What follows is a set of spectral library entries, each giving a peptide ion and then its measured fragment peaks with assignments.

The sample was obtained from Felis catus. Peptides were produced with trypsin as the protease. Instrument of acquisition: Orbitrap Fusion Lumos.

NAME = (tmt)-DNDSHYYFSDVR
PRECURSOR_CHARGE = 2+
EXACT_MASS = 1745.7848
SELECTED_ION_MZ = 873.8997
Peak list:
110.071 = 6 (imm(H)), 112.087 = 2 (imm(R-NH3)), 136.075 = 5 (imm(Y)), 142.097 = 2
158.092 = 4 (y1-NH3), 175.118 = 20 (y1), 230.170 = 8 (cleaved tag), 239.149 = 2
257.160 = 6 (y2-NH3), 273.211 = 4, 274.187 = 100 (y2), 283.144 = 2 (internal YF-CO)
311.139 = 2 (internal YF), 345.197 = 14 (b1), 350.133 = 2 (internal FSD), 362.222 = 2
372.187 = 2 (y3-NH3), 385.684 = 8, 388.160 = 3 (internal SHY), 399.682 = 17
431.243 = 3 (a2), 459.239 = 4 (b2), 467.216 = 3, 481.213 = 17 (b6 2+)
502.280 = 4, 548.748 = 5, 562.745 = 8 (b7 2+), 574.265 = 39 (b3)
622.280 = 3, 623.315 = 3 (y5), 636.278 = 2 (b8 2+), 643.285 = 2 (b4-H2O)
661.297 = 18 (b4), 728.304 = 3 (b10-H2O 2+), 737.308 = 8 (b10 2+), 754.368 = 2
770.360 = 9 (a5), 780.349 = 5 (b5-H2O), 786.378 = 6 (y6), 798.356 = 27 (b5)
864.892 = 8 (p-H2O 2+), 933.422 = 9 (a6), 949.437 = 9 (y7), 961.418 = 16 (b6)
1007.452 = 2, 1086.491 = 6 (y8), 1096.476 = 2, 1124.480 = 8 (b7)
1143.519 = 2, 1144.677 = 2, 1155.512 = 3 (y9-H2O), 1161.829 = 2
1173.528 = 27 (y9), 1243.554 = 2 (a8), 1271.544 = 4 (b8), 1288.552 = 3 (y10)
1402.594 = 6 (y11), 1455.587 = 4 (b10-H2O), 1473.605 = 22 (b10), 1517.636 = 3
1572.628 = 4, 1588.660 = 3, 1589.660 = 14, 1592.668 = 5
//
Certainty: very high

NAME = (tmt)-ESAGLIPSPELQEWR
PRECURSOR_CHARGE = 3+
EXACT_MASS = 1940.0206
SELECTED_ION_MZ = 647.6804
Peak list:
110.071 = 59, 120.080 = 13, 136.075 = 6, 157.096 = 10
167.092 = 9, 175.118 = 13 (y1), 185.091 = 8, 195.087 = 4
199.107 = 7, 227.102 = 10, 230.169 = 24 (cleaved tag), 242.149 = 4 (internal AGL)
248.180 = 11, 276.165 = 55, 329.237 = 5, 359.211 = 8 (b1)
361.197 = 13 (y2), 376.274 = 20, 430.284 = 4, 435.245 = 69
435.279 = 3, 449.243 = 88, 463.305 = 9, 473.327 = 8
479.241 = 20 (y7 2+), 490.240 = 4 (y3), 491.787 = 13, 505.785 = 17
517.279 = 9 (b3), 545.329 = 8, 562.322 = 6, 574.301 = 69 (b4)
590.315 = 18, 590.836 = 10, 597.285 = 3 (internal PELQE), 618.296 = 7 (y4)
626.357 = 5, 659.389 = 29 (a5), 675.402 = 6, 686.386 = 3
686.897 = 5, 687.385 = 100 (b5), 690.378 = 6, 692.905 = 4
703.399 = 18, 720.421 = 13, 731.381 = 22 (y5), 736.418 = 4
760.418 = 81, 772.474 = 6 (a6), 800.467 = 34 (b6), 809.938 = 31
818.432 = 49, 860.421 = 13 (y6), 869.481 = 6, 878.465 = 5
897.476 = 11, 931.516 = 59, 957.474 = 45 (y7), 966.493 = 3
1044.501 = 13 (y8), 1044.605 = 12, 1054.489 = 6, 1141.556 = 61 (y9)
//
Certainty: very high

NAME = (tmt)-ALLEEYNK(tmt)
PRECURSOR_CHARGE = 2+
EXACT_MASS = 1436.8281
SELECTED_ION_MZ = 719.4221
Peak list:
101.070 = 3, 110.071 = 6, 120.080 = 4, 136.075 = 5 (imm(Y))
166.086 = 8, 173.149 = 5, 175.118 = 10, 178.238 = 6
188.159 = 3, 209.091 = 4, 230.169 = 62 (cleaved tag), 263.138 = 5
273.212 = 6 (a1), 274.187 = 5, 301.206 = 15 (b1), 301.243 = 21
315.258 = 3, 328.254 = 3, 329.238 = 56, 346.264 = 4
359.213 = 5, 373.186 = 16, 374.169 = 3, 376.275 = 15 (y1)
383.202 = 4 (y4-NH3 2+), 386.294 = 4 (a2), 400.229 = 29, 414.290 = 17 (b2)
429.301 = 10, 457.296 = 100, 490.320 = 8 (y2), 527.374 = 10 (b3)
541.312 = 3, 572.361 = 6, 596.359 = 6, 600.353 = 3
653.380 = 9 (y3), 656.418 = 12 (b4), 670.407 = 8, 673.364 = 3
687.412 = 16, 702.397 = 6, 710.417 = 7 (p-H2O 2+), 710.911 = 8 (p-NH3 2+)
729.396 = 4, 730.422 = 3, 768.380 = 4, 782.423 = 7 (y4)
785.459 = 11 (b5), 807.381 = 4, 838.487 = 4, 911.463 = 12 (y5)
948.524 = 6 (b6), 1024.550 = 9 (y6), 1038.507 = 19, 1062.567 = 5 (b7)
1063.552 = 4, 1080.572 = 5, 1109.494 = 3, 1137.632 = 11 (y7)
1208.667 = 7, 1279.703 = 6, 1280.706 = 18, 1282.712 = 23
//
Certainty: very high

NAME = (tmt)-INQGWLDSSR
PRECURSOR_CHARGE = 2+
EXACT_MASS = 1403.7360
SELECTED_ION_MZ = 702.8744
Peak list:
110.071 = 9, 112.086 = 4 (imm(R-NH3)), 158.092 = 10 (y1-NH3), 159.091 = 9 (imm(W))
175.118 = 34 (y1), 178.241 = 6, 230.157 = 6, 230.169 = 100 (cleaved tag)
245.123 = 4 (y2-NH3), 274.187 = 22, 315.258 = 31 (a1), 330.232 = 9
332.155 = 8 (y3-NH3), 343.253 = 38 (b1), 349.182 = 72 (y3), 358.228 = 24
376.275 = 20, 422.212 = 5, 442.322 = 10, 447.180 = 5 (y4-NH3)
457.256 = 4, 457.297 = 9 (b2), 464.208 = 5 (y4), 471.311 = 13
474.266 = 13, 505.316 = 7, 557.360 = 17 (a3), 559.327 = 9
570.378 = 15, 585.355 = 51 (b3), 592.361 = 6, 638.866 = 17
642.376 = 22 (b4), 670.872 = 9, 682.410 = 7, 693.878 = 14
694.368 = 26, 705.377 = 6, 706.363 = 9, 800.460 = 15 (a5)
802.472 = 4, 820.383 = 6, 820.441 = 11, 828.454 = 20 (b5)
835.398 = 7, 894.396 = 5, 931.508 = 12, 934.481 = 6
941.540 = 12 (b6), 948.449 = 8 (y8), 963.454 = 11, 1002.546 = 11
1039.539 = 5 (b7-NH3), 1045.465 = 8 (y9-NH3), 1056.563 = 53 (b7), 1062.507 = 55
1103.571 = 4, 1131.589 = 21, 1175.589 = 19, 1229.632 = 5
1231.624 = 6, 1232.615 = 8, 1246.623 = 23, 1247.627 = 66
//
Certainty: very high

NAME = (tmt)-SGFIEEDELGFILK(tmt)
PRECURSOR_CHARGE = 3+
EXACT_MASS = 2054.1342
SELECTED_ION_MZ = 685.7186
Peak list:
101.257 = 4, 102.055 = 24 (imm(E)), 102.313 = 5, 106.310 = 5
110.071 = 7, 112.551 = 5, 116.184 = 5, 120.076 = 5
120.080 = 56 (imm(F)), 136.075 = 12, 143.229 = 6, 143.443 = 6
148.396 = 6, 154.141 = 6, 158.292 = 7, 169.016 = 7
189.631 = 9, 206.267 = 7, 230.169 = 46 (cleaved tag), 231.096 = 7
233.768 = 7, 245.075 = 11 (internal ED), 248.180 = 12, 260.047 = 9
280.224 = 8, 281.438 = 8, 321.648 = 8, 345.196 = 21
356.107 = 10 (internal EED-H2O), 374.120 = 9 (internal EED), 376.275 = 89 (y1), 387.304 = 8
458.280 = 33, 471.311 = 10, 473.328 = 61, 489.359 = 100 (y2)
494.273 = 8, 503.275 = 13 (b3-H2O), 521.291 = 27 (b3), 571.364 = 51
572.359 = 11, 600.352 = 18, 602.442 = 47 (y3), 634.374 = 48 (b4)
643.360 = 9, 657.412 = 52, 713.440 = 12, 749.511 = 16 (y4)
763.417 = 47 (b5), 806.532 = 39 (y5), 831.258 = 9, 892.459 = 27 (b6)
1007.485 = 60 (b7), 1116.505 = 9, 1136.527 = 79 (b8), 1207.912 = 8
1293.796 = 9, 1306.633 = 31 (b10)
//
Certainty: very high